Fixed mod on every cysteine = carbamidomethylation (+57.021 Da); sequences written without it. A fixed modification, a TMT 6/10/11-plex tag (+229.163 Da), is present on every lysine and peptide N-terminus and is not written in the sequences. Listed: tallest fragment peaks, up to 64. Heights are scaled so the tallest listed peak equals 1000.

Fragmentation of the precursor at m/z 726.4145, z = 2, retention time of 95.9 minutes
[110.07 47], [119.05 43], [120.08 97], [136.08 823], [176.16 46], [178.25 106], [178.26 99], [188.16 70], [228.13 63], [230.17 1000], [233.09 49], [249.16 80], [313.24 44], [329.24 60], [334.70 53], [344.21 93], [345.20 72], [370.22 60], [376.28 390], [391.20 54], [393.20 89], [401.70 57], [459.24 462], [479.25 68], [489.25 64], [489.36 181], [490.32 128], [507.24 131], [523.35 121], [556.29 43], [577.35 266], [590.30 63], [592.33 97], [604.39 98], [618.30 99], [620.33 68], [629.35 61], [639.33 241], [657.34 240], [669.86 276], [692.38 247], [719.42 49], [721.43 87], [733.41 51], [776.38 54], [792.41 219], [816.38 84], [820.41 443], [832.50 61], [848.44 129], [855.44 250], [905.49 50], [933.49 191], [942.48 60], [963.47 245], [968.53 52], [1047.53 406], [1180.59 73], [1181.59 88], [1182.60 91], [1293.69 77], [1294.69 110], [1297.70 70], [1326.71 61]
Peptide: M[+31.9898]NILDDLK
Match confidence: strong, 90%
Modifications: dioxidation on M1; Precursor mass error: +2.6 ppm; Backbone bonds with an ion: 7 of 7; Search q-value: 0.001; From protein: Tyrosine--tRNA ligase (tyrS, B8G0N6); Position in protein: 1-8; Neutral mass: 1450.814 Da; Order taken from the database: none
Identified fragments:
[110.07 47] ?, [119.05 43] ?, [120.08 97] ?, [136.08 823] ?, [176.16 46] ?, [178.25 106] ?, [178.26 99] ?, [188.16 70] ?, [228.13 63] ?, [230.17 1000] whole tag, [233.09 49] ?, [249.16 80] ?, [313.24 44] ?, [329.24 60] ?, [334.70 53] ?, [344.21 93] ?, [345.20 72] ?, [370.22 60] ?, [376.28 390] y1, [391.20 54] ?, [393.20 89] b1, [401.70 57] ?, [459.24 462] ?, [479.25 68] a2, [489.25 64] ?, [489.36 181] y2, [490.32 128] ?, [507.24 131] b2, [523.35 121] ?, [556.29 43] ?, [577.35 266] ?, [590.30 63] ?, [592.33 97] a3, [604.39 98] y3, [618.30 99] ?, [620.33 68] b3, [629.35 61] ?, [639.33 241] ?, [657.34 240] ?, [669.86 276] ?, [692.38 247] ?, [719.42 49] y4, [721.43 87] ?, [733.41 51] b4, [776.38 54] ?, [792.41 219] ?, [816.38 84] ?, [820.41 443] ?, [832.50 61] y5, [848.44 129] b5, [855.44 250] ?, [905.49 50] ?, [933.49 191] ?, [942.48 60] ?, [963.47 245] b6, [968.53 52] ?, [1047.53 406] ?, [1180.59 73] ?, [1181.59 88] ?, [1182.60 91] ?, [1293.69 77] ?, [1294.69 110] ?, [1297.70 70] ?, [1326.71 61] ?

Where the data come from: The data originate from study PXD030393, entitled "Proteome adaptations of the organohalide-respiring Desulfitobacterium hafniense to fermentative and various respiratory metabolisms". Species of origin: Desulfitobacterium hafniense DCB-2. Sample details: strain: DCB-2; material: cells; extract: OFF-Gel peptide fraction; fraction: 01. The digestion used trypsin. Instrument used: Orbitrap Fusion Lumos. Fragmentation used: HCD.